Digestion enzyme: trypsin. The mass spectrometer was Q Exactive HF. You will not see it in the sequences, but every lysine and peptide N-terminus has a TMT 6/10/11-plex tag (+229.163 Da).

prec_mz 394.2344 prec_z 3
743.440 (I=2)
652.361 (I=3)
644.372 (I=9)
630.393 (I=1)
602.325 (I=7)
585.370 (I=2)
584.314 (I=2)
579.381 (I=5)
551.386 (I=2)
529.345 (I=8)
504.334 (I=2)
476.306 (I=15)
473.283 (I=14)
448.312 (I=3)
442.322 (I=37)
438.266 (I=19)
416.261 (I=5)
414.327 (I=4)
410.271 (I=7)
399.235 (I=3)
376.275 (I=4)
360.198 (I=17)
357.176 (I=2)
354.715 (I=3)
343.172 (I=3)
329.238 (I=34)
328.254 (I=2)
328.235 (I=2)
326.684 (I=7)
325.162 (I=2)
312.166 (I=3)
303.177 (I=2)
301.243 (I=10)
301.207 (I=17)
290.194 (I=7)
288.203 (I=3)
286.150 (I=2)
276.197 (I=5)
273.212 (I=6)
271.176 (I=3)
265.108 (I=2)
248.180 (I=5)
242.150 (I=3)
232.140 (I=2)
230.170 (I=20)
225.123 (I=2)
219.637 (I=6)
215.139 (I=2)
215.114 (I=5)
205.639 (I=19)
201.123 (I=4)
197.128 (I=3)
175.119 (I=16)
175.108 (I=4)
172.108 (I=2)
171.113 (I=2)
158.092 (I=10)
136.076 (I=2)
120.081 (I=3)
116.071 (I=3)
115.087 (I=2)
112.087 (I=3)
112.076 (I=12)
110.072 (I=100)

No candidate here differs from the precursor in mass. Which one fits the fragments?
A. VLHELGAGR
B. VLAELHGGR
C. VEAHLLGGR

VLHELGAGR, choice A. Matched ions (b and y): 11 for A, 4 for B and 3 for C.

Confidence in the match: very strong
Assignments: 110.072 is imm(H) | 442.322 is b2 | 329.238 is b1 | 230.170 is whole tag | 360.198 is y4 | 175.119 is y1 | 473.283 is y5 | 301.243 is a1 | 158.092 is y1-17 | 602.325 is y6 | 290.194 is b3^2 | 215.114 is y2-17 | 579.381 is b3 | 414.327 is a2 | 112.087 is imm(R-17) | 343.172 is y4-17 | 354.715 is b4^2 | 242.150 is internal LGA | 286.150 is y3-17 | 551.386 is a3 | 584.314 is y6-18 | 303.177 is y3 | 232.140 is y2 | 171.113 is internal LG
Probable co-eluting peptide: AHVDIQLR/3 at m/z 394.23, with 288.203 is y2 | 416.261 is y3 | 438.266 is b2 | 529.345 is y4 | 644.372 is y5 | 652.361 is b4 | 743.440 is y6